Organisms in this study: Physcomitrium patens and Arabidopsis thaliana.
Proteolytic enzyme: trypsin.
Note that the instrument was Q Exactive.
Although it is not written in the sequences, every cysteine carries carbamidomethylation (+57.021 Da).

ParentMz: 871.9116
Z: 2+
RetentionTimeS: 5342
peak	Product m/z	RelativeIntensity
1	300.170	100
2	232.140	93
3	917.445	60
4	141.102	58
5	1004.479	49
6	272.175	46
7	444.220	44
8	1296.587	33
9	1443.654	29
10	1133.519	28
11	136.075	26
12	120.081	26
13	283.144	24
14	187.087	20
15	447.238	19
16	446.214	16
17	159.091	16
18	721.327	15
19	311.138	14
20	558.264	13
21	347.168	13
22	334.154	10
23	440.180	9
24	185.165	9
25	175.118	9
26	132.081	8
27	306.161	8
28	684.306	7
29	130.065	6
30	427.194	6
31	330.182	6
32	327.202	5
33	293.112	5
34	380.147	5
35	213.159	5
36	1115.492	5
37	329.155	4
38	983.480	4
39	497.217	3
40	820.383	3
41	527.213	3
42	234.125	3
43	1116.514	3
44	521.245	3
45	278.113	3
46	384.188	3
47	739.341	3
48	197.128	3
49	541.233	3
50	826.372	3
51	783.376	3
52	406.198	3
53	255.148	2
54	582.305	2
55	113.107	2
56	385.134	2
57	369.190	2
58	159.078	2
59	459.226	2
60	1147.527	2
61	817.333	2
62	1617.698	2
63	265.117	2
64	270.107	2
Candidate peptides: {"LWFYESPVYNPN[Deamidated]GR": 0.99}
Modifications: deamidation on N12 | Error: -0.8 ppm | Cleavages seen: 11 of 13 | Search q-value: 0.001 | Order not fixed by the main ion series: L1-W2, P7-V8
Fragment matches:
120.081 → immonium F
136.075 → immonium Y
159.091 → immonium W
175.118 → y1+
197.128 → int. PV
232.140 → y2+
265.117 → int. YE-CO
270.107 → int. PN[Deamidated]G
272.175 → a2+
278.113 → int. YN
283.144 → int. FY-CO
293.112 → int. YE
300.170 → b2+
306.161 → int. WF-CO
311.138 → int. FY
329.155 → y3-H2O+
334.154 → int. WF
347.168 → y3+
380.147 → int. YES
427.194 → y4-NH3+
440.180 → int. FYE
444.220 → y4+
447.238 → b3+
459.226 → y8++
497.217 → int. WFY
527.213 → int. FYES
541.233 → y5-NH3+
558.264 → y5+
721.327 → y6+
739.341 → b5+
826.372 → b6+
917.445 → y8+
1004.479 → y9+
1133.519 → y10+
1296.587 → y11+
1443.654 → y12+